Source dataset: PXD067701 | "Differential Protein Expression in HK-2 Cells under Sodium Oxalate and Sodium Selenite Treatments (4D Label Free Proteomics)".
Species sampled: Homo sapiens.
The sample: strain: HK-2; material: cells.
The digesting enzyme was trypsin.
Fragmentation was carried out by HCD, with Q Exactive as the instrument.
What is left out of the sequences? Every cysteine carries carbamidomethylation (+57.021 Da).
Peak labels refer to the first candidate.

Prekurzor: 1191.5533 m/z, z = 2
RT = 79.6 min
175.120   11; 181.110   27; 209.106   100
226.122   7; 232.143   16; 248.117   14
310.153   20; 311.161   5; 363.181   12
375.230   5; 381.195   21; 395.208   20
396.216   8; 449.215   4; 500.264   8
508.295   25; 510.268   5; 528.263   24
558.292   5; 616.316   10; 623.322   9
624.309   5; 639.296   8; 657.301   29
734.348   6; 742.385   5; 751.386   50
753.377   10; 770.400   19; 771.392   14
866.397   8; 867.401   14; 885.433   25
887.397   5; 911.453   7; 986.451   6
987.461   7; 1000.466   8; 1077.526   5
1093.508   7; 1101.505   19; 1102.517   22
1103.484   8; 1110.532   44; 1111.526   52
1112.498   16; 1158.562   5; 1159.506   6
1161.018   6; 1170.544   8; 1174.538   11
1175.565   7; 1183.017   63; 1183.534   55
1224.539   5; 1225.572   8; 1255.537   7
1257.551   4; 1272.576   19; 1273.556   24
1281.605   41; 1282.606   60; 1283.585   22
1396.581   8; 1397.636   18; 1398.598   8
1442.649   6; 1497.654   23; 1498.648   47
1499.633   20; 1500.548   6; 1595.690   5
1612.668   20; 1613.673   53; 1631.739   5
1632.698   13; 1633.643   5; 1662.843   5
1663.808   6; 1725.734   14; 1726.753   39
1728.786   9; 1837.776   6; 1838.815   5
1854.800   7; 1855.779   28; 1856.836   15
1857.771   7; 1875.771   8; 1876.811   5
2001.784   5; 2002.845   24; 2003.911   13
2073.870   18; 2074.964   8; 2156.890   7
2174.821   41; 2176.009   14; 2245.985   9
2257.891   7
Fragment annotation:
mz,ion
175.120,y1
181.110,a2
209.106,b2
232.143,y2
310.153,b3
363.181,b4-H2O
381.195,b4
395.208,y3
500.264,a5
508.295,y4
528.263,b5
623.322,y5
639.296,b6-H2O
657.301,b6
734.348,y6-NH3
751.386,y6
770.400,b7
866.397,y7
867.401,b8-H2O
885.433,b8
986.451,b9
987.461,b9 iso1
1093.508,y9-NH3
1101.505,b10
1102.517,b10 iso1
1110.532,y9
1183.017,precursor-NH3++
1255.537,b12-NH3
1272.576,b12
1281.605,y11
1282.606,y11 iso1
1497.654,y13
1498.648,b14-H2O
1499.633,b14-NH3
1595.690,y14-NH3
1612.668,y14
1613.673,b15-H2O
1631.739,b15
1837.776,y16-NH3
1854.800,y16
1857.771,b17-NH3
Suggested sequence: HATAFELDTDGNPFDQDIYGR 0.99
Mods: none | Precursor error: +15.1 ppm | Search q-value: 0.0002 | Protein match: Serpin H1 (SERPINH1, P50454) | Species: Homo sapiens | Measured neutral mass: 2381.092 Da | Cleavage: one end was not made by the enzyme